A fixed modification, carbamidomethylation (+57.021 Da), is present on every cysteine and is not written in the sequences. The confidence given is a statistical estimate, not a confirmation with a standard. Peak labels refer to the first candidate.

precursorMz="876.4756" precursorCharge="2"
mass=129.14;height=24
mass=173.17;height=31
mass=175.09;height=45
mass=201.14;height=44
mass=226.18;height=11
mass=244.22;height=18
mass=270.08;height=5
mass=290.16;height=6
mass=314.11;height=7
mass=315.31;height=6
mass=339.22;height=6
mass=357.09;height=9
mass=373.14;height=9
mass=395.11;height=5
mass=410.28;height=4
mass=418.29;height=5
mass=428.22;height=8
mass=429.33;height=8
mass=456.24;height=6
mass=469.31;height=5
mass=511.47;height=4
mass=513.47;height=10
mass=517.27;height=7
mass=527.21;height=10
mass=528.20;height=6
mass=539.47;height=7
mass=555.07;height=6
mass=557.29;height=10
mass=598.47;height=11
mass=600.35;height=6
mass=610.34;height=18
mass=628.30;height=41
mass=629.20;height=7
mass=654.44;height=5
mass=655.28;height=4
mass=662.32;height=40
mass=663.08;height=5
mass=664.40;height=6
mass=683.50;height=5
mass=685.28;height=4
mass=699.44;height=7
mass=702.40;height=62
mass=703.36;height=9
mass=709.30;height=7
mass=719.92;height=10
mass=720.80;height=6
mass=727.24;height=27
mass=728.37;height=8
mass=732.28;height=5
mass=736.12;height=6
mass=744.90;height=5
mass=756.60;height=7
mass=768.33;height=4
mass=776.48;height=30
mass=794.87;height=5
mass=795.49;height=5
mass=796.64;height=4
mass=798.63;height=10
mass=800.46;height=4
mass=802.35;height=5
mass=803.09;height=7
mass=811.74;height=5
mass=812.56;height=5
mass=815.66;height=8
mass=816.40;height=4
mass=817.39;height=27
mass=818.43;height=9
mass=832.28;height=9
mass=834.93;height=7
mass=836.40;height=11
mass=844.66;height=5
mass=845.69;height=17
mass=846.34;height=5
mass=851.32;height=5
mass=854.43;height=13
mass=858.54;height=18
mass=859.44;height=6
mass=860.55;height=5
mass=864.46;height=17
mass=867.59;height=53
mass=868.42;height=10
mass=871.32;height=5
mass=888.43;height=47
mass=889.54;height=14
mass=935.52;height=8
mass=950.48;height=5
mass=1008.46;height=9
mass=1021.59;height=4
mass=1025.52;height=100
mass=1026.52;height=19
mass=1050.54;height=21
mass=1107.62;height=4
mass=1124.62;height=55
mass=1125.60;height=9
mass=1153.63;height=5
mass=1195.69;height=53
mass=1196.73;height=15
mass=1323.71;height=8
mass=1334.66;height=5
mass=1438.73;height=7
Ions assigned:
y1 175.09
y2 290.16
y3 418.29
y4 517.27
y6 702.40
y7 817.39
y8 888.43
y9 1025.52
y9²⁺ 513.47
y10 1124.62
y11 1195.69
y11²⁺ 598.47
y12 1323.71
y12²⁺ 662.32
y13 1438.73
y13²⁺ 719.92
y14²⁺ 776.48
b2 201.14
b3 314.11
b5 557.29
b6 628.30
b8 864.46
b9 935.52
b10 1050.54
b13 1334.66
y6-NH3 685.28
y7-NH3 800.46
y8-NH3 871.32
y9-NH3 1008.46
b6-H2O 610.34
b7-H2O 709.30
a2 173.17
a6 600.35
a7 699.44
precursor-H2O²⁺ 867.59
b6 13C 629.20
y6 13C 703.36
y7 13C 818.43
y8 13C 889.54
y9 13C 1026.52
y10 13C 1125.60
y11 13C 1196.73
Peptide: TVLDKAVHADGQVKDR, 99%
Elemental formula: C74H126N24O25 | Calculated mass: 1750.9326 Da | Mass error: +2.3 ppm | Intensity explained: 67% | Backbone bonds with an ion: 13 of 15 | Order taken from the database: T1-V2, G11-Q12

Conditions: The sample originates from Sus scrofa domesticus. Recorded for this sample: strain: Duroc; material: seminal plasma extracellular vesicles; method: nano-LC C18, Orbitrap Fusion Lumos, positive mode, data-dependent acquisition. Cleavage enzyme: trypsin. Fragmentation technique: HCD. The fragment scans are low resolution (about ±0.5 m/z).